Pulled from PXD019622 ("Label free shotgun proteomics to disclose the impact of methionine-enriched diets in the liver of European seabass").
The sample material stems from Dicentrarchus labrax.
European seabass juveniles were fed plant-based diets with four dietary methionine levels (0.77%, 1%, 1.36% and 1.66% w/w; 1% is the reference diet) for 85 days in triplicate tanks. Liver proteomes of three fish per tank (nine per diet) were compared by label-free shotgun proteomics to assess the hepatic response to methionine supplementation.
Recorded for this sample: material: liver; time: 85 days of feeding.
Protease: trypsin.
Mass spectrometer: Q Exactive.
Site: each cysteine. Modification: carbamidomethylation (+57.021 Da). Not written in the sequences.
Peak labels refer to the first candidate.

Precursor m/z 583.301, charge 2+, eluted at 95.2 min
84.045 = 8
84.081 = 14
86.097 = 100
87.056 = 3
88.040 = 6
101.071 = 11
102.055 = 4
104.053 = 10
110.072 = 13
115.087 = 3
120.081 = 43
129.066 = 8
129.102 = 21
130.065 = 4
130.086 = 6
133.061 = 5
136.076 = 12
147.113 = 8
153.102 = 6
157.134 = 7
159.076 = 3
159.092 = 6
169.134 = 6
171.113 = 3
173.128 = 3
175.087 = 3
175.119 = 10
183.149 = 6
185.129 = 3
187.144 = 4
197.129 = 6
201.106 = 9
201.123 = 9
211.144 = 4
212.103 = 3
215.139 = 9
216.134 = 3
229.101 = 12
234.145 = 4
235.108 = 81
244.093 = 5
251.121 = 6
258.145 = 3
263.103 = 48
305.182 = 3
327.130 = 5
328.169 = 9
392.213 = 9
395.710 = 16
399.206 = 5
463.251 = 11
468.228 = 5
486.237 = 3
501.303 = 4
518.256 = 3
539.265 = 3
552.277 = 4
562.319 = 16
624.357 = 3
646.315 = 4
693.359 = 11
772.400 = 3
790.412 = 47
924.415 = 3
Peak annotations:
147.113 y1
234.145 y2
305.182 y3
392.213 y4
463.251 y5
562.319 y6
693.359 y7
790.412 y8
395.710 y8^2+
263.103 b2
129.102 y1-H2O
130.086 y1-NH3
216.134 y2-H2O
772.400 y8-H2O
88.040 a1
235.108 a2
159.076 internal AS
171.113 internal VA
183.149 internal LP-CO
201.106 internal PM-CO
211.144 internal LP
229.101 internal PM
258.145 internal VAS
328.169 internal PMV
399.206 internal PMVA
486.237 internal PMVAS
84.081 immonium K-NH3
86.097 immonium L/I
104.053 immonium M
120.081 immonium F
Candidate: DFLPMVASASK - 0.99
Formula: C52H84N12O16S | Intensity explained: 73% | Cleavages seen: 9 of 10 | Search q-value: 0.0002 | Measured neutral mass: 1164.587 Da | Order taken from the database: D1-F2